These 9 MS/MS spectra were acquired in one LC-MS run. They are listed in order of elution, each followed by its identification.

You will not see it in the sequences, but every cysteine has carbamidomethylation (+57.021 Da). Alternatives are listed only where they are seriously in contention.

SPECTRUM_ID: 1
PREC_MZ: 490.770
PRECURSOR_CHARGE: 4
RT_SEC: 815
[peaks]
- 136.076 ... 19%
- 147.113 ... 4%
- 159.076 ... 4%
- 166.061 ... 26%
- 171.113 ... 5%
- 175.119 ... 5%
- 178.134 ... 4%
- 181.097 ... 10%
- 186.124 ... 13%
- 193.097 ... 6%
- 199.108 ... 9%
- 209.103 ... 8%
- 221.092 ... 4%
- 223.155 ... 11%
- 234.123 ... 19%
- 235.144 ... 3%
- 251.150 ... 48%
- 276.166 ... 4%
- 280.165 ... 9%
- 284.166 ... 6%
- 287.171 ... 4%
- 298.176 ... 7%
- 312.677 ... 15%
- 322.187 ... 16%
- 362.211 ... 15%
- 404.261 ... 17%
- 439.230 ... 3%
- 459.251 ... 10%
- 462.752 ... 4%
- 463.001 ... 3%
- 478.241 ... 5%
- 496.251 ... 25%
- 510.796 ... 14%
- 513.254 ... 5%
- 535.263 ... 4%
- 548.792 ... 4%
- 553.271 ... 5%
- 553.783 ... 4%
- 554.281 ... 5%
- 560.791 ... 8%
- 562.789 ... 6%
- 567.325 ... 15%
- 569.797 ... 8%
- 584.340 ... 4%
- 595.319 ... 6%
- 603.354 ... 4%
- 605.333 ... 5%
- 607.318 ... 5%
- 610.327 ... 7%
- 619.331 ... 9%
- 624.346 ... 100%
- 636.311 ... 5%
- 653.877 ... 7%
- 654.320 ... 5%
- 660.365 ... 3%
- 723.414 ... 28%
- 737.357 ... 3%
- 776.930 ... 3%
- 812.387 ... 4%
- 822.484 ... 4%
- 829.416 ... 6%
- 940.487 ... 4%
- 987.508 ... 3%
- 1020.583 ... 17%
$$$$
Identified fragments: 136.076 -> imm(Y); 147.113 -> y1+; 159.076 -> internal AS; 171.113 -> internal PT-CO; 181.097 -> internal PT-H2O; 186.124 -> internal GK; 193.097 -> internal GY-CO; 199.108 -> internal PT; 209.103 -> internal HA; 221.092 -> internal GY; 223.155 -> a2+; 251.150 -> b2+; 280.165 -> internal PTV-H2O; 284.166 -> y4++; 287.171 -> internal TGK; 298.176 -> internal PTV; 312.677 -> y5++; 322.187 -> b3+; 362.211 -> y6++; 404.261 -> y3+; 478.241 -> b5-H2O+; 496.251 -> b5+; 510.796 -> y9++; 535.263 -> b6-H2O+; 553.271 -> b6+; 560.791 -> b12-H2O++; 567.325 -> y4+; 569.797 -> b12++; 603.354 -> y11++; 607.318 -> y5-NH3+; 610.327 -> b13-H2O++; 619.331 -> b13++; 624.346 -> y5+; 636.311 -> b7-H2O+; 653.877 -> y12++; 654.320 -> b7+; 723.414 -> y6+; 737.357 -> b8-H2O+; 812.387 -> b9+; 822.484 -> y7+; 940.487 -> b10+; 1020.583 -> y9+
Suggested sequence: IHASSGTTGKPTVVGYTRK (confidence 99%)
Backbone bonds with an ion: 14 of 18
Organism: Acetivibrio thermocellus

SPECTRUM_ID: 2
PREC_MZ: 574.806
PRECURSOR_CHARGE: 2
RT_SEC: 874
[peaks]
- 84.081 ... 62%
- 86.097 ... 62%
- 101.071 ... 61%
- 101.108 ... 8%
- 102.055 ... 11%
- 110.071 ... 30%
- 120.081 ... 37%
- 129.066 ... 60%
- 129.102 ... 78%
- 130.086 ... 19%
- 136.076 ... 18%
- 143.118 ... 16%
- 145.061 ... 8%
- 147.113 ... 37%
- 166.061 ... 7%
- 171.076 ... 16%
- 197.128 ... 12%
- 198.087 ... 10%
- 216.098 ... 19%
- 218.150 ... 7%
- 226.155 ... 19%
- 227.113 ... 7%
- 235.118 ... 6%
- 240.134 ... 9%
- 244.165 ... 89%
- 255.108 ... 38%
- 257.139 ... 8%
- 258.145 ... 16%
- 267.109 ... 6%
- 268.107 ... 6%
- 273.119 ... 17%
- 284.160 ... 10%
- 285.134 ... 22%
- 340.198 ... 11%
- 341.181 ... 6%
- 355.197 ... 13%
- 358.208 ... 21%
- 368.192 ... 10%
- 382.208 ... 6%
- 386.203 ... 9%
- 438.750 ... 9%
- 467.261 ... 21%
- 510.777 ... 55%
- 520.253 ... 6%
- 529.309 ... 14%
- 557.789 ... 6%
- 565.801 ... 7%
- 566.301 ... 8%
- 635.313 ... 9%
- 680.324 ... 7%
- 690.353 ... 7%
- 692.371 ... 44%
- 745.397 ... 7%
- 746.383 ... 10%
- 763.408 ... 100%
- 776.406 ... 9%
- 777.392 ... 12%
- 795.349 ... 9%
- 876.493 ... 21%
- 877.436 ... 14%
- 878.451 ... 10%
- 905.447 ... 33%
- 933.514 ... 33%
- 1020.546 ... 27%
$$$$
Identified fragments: 84.081 -> imm(K-NH3); 86.097 -> imm(L/I); 101.071 -> a2+; 101.108 -> imm(K); 102.055 -> imm(E); 129.066 -> b2+; 129.102 -> y1-H2O+; 130.086 -> y1-NH3+; 136.076 -> imm(Y); 145.061 -> internal SG; 147.113 -> y1+; 198.087 -> b3-H2O+; 216.098 -> b3+; 226.155 -> y2-H2O+; 240.134 -> internal SGL-H2O; 244.165 -> y2+; 255.108 -> b4-H2O+; 258.145 -> internal SGL; 273.119 -> b4+; 355.197 -> y3-H2O+; 358.208 -> a5+; 368.192 -> b5-H2O+; 382.208 -> y6++; 386.203 -> b5+; 438.750 -> y7++; 467.261 -> y8++; 510.777 -> y9++; 520.253 -> internal AYRE; 529.309 -> y4+; 565.801 -> precursor-H2O++; 566.301 -> precursor-H2O++ isotope; 692.371 -> y5+; 745.397 -> y6-H2O+; 746.383 -> y6-NH3+; 763.408 -> y6+; 776.406 -> b8+; 876.493 -> y7+; 905.447 -> b9+; 933.514 -> y8+; 1020.546 -> y9+
Suggested sequence: GASGLAYREPK (confidence 99%)
Backbone bonds with an ion: 9 of 10
Organism: Acetivibrio thermocellus

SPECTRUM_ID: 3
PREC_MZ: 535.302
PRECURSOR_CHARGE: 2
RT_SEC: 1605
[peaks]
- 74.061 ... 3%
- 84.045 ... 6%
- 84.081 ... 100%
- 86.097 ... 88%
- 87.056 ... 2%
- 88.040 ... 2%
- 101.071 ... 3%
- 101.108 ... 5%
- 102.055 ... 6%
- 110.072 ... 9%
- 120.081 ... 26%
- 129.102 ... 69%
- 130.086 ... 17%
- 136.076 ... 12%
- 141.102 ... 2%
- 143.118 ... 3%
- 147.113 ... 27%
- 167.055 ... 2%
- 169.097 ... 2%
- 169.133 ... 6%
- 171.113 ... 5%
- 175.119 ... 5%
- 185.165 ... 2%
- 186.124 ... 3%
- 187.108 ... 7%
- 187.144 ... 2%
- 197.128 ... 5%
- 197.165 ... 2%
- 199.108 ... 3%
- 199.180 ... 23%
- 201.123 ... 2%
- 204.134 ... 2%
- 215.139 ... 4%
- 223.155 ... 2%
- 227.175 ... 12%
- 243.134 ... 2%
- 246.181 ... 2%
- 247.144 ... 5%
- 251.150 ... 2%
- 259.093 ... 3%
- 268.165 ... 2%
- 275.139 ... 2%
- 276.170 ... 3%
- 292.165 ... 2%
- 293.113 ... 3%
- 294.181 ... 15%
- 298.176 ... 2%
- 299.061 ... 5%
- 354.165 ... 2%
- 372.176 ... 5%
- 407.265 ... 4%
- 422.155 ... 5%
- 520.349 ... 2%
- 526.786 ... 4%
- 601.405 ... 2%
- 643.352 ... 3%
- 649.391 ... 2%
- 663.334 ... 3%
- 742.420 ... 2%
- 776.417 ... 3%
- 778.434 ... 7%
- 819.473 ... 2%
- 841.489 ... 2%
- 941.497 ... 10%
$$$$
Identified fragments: 84.045 -> imm(E-H2O); 84.081 -> imm(K-NH3); 86.097 -> imm(L/I); 101.108 -> a1+; 102.055 -> imm(E); 120.081 -> imm(F); 129.102 -> y1-H2O+; 130.086 -> y1-NH3+; 136.076 -> imm(Y); 147.113 -> y1+; 275.139 -> b2-NH3+; 276.170 -> y2-H2O+; 292.165 -> b2+; 294.181 -> y2+; 354.165 -> internal EEL-H2O; 372.176 -> internal EEL; 407.265 -> y3+; 422.155 -> internal YEE; 520.349 -> y4+; 526.786 -> precursor-NH3++; 649.391 -> y5+; 663.334 -> b5+; 776.417 -> b6+; 778.434 -> y6+; 941.497 -> y7+
Suggested sequence: KYEELLFK (confidence 99%)
Backbone bonds with an ion: 7 of 7
Organism: Coprothermobacter proteolyticus

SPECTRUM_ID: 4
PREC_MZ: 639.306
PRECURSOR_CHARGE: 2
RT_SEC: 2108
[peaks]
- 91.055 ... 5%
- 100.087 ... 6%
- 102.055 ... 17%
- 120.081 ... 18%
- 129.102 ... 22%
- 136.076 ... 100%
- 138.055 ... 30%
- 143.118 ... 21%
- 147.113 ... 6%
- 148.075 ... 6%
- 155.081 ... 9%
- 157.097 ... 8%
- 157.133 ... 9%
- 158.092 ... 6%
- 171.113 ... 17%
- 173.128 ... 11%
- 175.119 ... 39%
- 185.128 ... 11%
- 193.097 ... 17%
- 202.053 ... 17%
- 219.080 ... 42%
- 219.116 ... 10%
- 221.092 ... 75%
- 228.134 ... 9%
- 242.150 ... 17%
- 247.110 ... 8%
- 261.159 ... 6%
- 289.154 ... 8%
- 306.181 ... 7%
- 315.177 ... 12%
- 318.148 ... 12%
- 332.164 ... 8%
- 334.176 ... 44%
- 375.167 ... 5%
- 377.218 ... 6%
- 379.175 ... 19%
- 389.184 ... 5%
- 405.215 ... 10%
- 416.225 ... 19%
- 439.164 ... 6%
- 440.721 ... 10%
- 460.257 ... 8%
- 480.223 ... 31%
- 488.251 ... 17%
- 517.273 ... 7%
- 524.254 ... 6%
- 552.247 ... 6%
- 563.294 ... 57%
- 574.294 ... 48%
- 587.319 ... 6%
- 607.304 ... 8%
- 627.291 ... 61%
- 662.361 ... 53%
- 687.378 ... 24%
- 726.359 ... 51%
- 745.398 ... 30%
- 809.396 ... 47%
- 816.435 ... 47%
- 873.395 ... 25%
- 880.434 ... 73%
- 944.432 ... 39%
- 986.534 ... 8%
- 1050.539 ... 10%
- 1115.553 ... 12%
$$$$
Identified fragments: 120.081 -> imm(F); 136.076 -> imm(Y); 158.092 -> y1-NH3+; 175.119 -> y1+; 193.097 -> a2+; 221.092 -> b2+; 242.150 -> internal GIA; 306.181 -> a3+; 315.177 -> y3-CH4SO+; 318.148 -> internal AM(ox)V; 332.164 -> internal IAM(ox); 334.176 -> b3+; 377.218 -> a4+; 379.175 -> y3+; 389.184 -> internal GIAM(ox); 405.215 -> b4+; 416.225 -> y4-CH4SO+; 480.223 -> y4+; 488.251 -> b5-CH4SO+; 524.254 -> a5+; 552.247 -> b5+; 563.294 -> y5-CH4SO+; 587.319 -> b6-CH4SO+; 607.304 -> precursor-CH4SO++; 627.291 -> y5+; 662.361 -> y6-CH4SO+; 726.359 -> y6+; 809.396 -> y7-CH4SO+; 873.395 -> y7+; 880.434 -> y8-CH4SO+; 944.432 -> y8+; 1050.539 -> y10-CH4SO+
Suggested sequence: YGIAM(ox)VFTGM(ox)R (confidence 99%)
Backbone bonds with an ion: 8 of 10
Organism: Acetivibrio thermocellus

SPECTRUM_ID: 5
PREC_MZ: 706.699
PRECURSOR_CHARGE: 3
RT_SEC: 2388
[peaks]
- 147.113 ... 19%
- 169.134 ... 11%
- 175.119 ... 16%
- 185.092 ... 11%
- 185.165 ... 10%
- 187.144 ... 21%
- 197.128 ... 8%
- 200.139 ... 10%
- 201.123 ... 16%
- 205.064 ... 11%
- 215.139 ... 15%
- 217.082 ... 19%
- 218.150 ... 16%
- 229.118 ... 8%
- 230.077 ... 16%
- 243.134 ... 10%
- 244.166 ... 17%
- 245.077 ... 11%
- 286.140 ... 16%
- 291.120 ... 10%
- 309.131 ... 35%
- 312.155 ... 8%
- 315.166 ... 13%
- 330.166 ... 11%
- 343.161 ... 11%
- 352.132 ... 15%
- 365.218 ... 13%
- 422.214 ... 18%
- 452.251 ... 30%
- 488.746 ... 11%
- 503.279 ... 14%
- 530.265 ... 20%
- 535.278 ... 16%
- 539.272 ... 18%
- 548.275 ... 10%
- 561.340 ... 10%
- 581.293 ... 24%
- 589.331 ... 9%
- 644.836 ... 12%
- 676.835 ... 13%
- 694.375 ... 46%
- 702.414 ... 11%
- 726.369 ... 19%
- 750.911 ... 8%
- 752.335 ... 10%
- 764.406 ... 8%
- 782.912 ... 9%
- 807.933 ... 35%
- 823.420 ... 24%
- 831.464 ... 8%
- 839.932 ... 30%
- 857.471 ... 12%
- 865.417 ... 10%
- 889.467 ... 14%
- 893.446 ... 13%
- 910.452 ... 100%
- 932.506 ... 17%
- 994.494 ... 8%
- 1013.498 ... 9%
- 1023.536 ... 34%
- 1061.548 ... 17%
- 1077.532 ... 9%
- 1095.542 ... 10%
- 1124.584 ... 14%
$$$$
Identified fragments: 147.113 -> y1+; 187.144 -> internal TL-CO; 197.128 -> internal TL-H2O; 200.139 -> y2-H2O+; 201.123 -> y2-NH3+; 215.139 -> internal TL; 217.082 -> internal SE; 218.150 -> y2+; 243.134 -> internal EI; 245.077 -> internal DE; 291.120 -> b3-H2O+; 309.131 -> b3+; 312.155 -> internal LSE-H2O; 330.166 -> internal LSE; 365.218 -> y3+; 422.214 -> b4+; 452.251 -> y4+; 488.746 -> b9-H2O++; 539.272 -> b10-H2O++; 548.275 -> b10++; 581.293 -> y5+; 694.375 -> y6+; 764.406 -> b7+; 823.420 -> y7+; 839.932 -> y15-H2O++; 893.446 -> b8+; 910.452 -> y8+; 994.494 -> b9+; 1023.536 -> y9+; 1077.532 -> b10-H2O+; 1095.542 -> b10+; 1124.584 -> y10+
Suggested sequence: NGHLKVDETTLSEIESFAK (confidence 99%)
Backbone bonds with an ion: 14 of 18
Organism: Coprothermobacter proteolyticus
Likely co-fragmented peptide: IGDLFITATGCSR, 2+, precursor 705.86. Ions: 175.119 -> y1+; 286.140 -> b3+; 752.335 -> y7+; 831.464 -> b8+; 865.417 -> y8+; 932.506 -> b9+

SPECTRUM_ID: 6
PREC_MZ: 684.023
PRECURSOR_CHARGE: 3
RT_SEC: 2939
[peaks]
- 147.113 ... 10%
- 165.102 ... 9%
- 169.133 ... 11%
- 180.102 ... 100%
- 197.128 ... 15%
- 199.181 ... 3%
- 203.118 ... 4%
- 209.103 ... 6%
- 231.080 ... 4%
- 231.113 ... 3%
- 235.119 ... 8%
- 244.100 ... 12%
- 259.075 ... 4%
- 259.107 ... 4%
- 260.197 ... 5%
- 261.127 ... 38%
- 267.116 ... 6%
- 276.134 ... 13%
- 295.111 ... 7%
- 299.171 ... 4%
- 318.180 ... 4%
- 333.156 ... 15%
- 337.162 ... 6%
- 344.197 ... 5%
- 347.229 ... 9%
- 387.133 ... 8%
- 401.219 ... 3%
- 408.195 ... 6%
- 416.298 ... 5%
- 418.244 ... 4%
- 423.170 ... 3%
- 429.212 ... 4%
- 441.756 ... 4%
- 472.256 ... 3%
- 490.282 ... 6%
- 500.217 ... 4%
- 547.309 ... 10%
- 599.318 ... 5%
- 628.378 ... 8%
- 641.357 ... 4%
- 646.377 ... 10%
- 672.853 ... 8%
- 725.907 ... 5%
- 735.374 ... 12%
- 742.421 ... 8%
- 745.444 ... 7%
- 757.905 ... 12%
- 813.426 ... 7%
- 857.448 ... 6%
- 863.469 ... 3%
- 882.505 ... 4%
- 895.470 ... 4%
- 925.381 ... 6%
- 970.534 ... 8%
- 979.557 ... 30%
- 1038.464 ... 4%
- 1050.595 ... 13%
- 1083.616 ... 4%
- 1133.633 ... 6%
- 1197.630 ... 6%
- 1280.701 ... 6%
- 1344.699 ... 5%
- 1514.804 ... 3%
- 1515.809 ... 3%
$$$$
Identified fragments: 147.113 -> y1+; 197.128 -> b2-CH4SO+; 260.197 -> y2+; 261.127 -> b2+; 299.171 -> internal QGL; 318.180 -> internal GLF; 333.156 -> internal FQG; 344.197 -> b3-CH4SO+; 347.229 -> y3+; 408.195 -> b3+; 423.170 -> internal M(ox)FQ; 441.756 -> y8++; 472.256 -> b4-CH4SO+; 490.282 -> y9++; 547.309 -> y5+; 599.318 -> y11++; 646.377 -> y6+; 672.853 -> y12++; 725.907 -> y14-CH4SO++; 745.444 -> y7+; 757.905 -> y14++; 813.426 -> y15-NH3++; 863.469 -> y16-CH4SO++; 882.505 -> y8+; 895.470 -> y16++; 979.557 -> y9+; 1050.595 -> y10+; 1133.633 -> y11-CH4SO+; 1197.630 -> y11+; 1280.701 -> y12-CH4SO+; 1344.699 -> y12+; 1514.804 -> y14+; 1515.809 -> y14+ isotope
Suggested sequence: LM(ox)FQGLFM(ox)APHVVAESLK (confidence 99%)
Backbone bonds with an ion: 14 of 17
Organism: Acetivibrio thermocellus

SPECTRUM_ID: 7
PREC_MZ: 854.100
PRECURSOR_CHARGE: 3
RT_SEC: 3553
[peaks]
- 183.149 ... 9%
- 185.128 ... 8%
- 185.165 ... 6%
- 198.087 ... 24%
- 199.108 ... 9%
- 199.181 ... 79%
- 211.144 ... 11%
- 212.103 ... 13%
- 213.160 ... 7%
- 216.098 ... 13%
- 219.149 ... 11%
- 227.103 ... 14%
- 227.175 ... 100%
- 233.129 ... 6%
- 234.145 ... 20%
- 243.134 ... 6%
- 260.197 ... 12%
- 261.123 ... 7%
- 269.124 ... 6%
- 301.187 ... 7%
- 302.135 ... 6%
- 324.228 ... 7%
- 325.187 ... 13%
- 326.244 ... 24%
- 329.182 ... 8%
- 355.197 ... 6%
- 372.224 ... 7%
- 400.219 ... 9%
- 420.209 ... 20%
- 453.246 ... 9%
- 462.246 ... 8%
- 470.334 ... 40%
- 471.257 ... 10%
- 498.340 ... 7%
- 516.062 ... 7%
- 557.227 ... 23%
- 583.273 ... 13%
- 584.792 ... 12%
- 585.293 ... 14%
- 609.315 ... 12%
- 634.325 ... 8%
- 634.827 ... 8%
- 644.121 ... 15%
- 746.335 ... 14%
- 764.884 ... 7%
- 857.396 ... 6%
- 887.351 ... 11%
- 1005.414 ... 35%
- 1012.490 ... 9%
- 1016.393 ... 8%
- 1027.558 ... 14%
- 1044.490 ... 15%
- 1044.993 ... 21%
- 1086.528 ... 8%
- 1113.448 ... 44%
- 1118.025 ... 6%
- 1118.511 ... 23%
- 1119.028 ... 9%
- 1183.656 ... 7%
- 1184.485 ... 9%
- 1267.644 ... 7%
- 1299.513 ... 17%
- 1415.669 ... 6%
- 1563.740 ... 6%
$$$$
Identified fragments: 199.181 -> a2+; 227.175 -> b2+; 234.145 -> y2+; 325.187 -> internal PNL; 326.244 -> b3+; 420.209 -> y4+; 462.246 -> internal PNLH; 583.273 -> y5+; 609.315 -> internal PNLHF; 746.335 -> y6+; 1005.414 -> y9+; 1012.490 -> y18-CH4SO++; 1044.490 -> y18++; 1044.993 -> y18++ isotope; 1118.025 -> y19++; 1415.669 -> y13-CH4SO+
Suggested sequence: ILVFPNLHFTM(ox)ILGSDYYGESK (confidence 90%)
Backbone bonds with an ion: 8 of 21
Organism: Coprothermobacter proteolyticus

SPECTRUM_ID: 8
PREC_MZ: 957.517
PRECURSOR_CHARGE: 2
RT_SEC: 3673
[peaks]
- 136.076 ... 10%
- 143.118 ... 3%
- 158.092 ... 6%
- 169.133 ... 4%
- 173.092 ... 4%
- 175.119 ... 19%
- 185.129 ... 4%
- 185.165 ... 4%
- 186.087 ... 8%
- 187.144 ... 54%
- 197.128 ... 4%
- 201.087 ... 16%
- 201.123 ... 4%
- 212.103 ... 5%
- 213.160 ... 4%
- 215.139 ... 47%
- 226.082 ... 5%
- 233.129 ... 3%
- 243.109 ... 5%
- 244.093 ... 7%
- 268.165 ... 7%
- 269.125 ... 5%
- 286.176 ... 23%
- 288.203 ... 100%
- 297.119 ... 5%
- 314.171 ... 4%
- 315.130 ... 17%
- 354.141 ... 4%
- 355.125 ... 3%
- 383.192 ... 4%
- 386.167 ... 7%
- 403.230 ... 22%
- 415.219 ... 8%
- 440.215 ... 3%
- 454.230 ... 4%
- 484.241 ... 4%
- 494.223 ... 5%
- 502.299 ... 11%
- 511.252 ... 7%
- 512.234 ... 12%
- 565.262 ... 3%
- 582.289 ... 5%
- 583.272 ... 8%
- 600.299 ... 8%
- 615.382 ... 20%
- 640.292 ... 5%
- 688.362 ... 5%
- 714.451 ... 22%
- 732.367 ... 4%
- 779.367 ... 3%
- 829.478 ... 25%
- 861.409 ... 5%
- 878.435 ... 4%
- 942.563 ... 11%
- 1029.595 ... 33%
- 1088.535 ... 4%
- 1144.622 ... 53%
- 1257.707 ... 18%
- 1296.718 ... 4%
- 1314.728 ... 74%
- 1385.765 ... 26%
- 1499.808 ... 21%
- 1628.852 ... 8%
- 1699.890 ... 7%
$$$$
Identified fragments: 158.092 -> y1-NH3+; 173.092 -> internal AE-CO; 175.119 -> y1+; 185.129 -> internal LA; 185.165 -> internal VL-CO; 186.087 -> internal NA; 187.144 -> a2+; 197.128 -> b2-H2O+; 201.087 -> internal AE; 201.123 -> internal SI; 213.160 -> internal VL; 215.139 -> b2+; 226.082 -> internal EN-H2O; 243.109 -> internal NAG; 244.093 -> internal EN; 268.165 -> b3-H2O+; 286.176 -> b3+; 288.203 -> y2+; 297.119 -> internal AEN-H2O; 314.171 -> internal LAE; 315.130 -> internal AEN; 386.167 -> internal AENA; 403.230 -> y3+; 415.219 -> b4+; 502.299 -> y4+; 511.252 -> b5-H2O+; 512.234 -> b5-NH3+; 582.289 -> b6-H2O+; 583.272 -> b6-NH3+; 600.299 -> b6+; 615.382 -> y5+; 640.292 -> b7-NH3+; 714.451 -> y6+; 829.478 -> y7+; 942.563 -> y8+; 1029.595 -> y9+; 1144.622 -> y10+; 1257.707 -> y11+; 1296.718 -> y12-H2O+; 1314.728 -> y12+; 1385.765 -> y13+; 1499.808 -> y14+; 1628.852 -> y15+; 1699.890 -> y16+
Suggested sequence: TLAENAGLDSIDVLVDLR (confidence 99%)
Backbone bonds with an ion: 16 of 17

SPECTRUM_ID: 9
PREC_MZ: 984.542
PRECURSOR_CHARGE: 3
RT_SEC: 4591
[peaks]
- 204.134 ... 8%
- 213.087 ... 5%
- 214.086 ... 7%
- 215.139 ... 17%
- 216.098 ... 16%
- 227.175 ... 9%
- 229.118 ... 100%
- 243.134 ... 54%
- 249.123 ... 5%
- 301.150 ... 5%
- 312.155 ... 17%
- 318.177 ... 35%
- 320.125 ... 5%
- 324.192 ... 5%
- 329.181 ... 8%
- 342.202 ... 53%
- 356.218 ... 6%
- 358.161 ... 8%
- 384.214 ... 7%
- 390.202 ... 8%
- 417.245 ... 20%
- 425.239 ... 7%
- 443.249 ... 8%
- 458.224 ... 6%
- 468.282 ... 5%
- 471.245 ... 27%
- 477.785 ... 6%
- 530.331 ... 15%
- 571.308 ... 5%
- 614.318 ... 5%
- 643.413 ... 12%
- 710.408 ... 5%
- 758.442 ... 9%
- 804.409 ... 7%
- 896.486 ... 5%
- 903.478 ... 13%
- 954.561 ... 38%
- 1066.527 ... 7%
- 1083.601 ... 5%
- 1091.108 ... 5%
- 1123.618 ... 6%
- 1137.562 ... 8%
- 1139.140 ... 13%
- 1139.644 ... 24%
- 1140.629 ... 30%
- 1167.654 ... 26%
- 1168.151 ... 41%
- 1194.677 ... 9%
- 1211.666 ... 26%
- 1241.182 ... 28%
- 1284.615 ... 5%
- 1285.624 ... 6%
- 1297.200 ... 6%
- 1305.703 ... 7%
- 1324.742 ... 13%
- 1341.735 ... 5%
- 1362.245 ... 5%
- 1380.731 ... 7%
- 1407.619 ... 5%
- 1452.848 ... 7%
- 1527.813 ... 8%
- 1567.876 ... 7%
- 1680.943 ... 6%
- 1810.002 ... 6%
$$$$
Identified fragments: 204.134 -> y2+; 215.139 -> internal LE-CO; 227.175 -> internal IL; 229.118 -> b2+; 243.134 -> internal LE; 301.150 -> y3-NH3+; 312.155 -> internal PVD; 318.177 -> y3+; 324.192 -> b3-H2O+; 342.202 -> b3+; 356.218 -> internal ILE; 358.161 -> internal ELD; 390.202 -> internal LEF; 417.245 -> y4+; 425.239 -> internal PVDI; 443.249 -> a4+; 468.282 -> internal PGSII; 471.245 -> b4+; 477.785 -> y9++; 530.331 -> y5+; 643.413 -> y6+; 758.442 -> y7+; 954.561 -> y9+; 1083.601 -> y10+; 1139.140 -> y22++; 1139.644 -> y22++ isotope; 1140.629 -> y11+; 1167.654 -> y23++; 1168.151 -> y23++ isotope; 1211.666 -> y12+; 1241.182 -> y24++; 1297.200 -> y25-NH3++; 1305.703 -> y25++; 1324.742 -> y13+; 1362.245 -> y26++; 1452.848 -> y14+; 1567.876 -> y15+; 1680.943 -> y16+; 1810.002 -> y17+
Suggested sequence: DILEFGPGSIIELDKLAGEPVDILVNGK (confidence 99%)
Backbone bonds with an ion: 20 of 27
Organism: Acetivibrio thermocellus

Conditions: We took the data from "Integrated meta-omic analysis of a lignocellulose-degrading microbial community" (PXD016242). The protein sample was treated with trypsin for digestion. Run on Q Exactive, fragmented with HCD.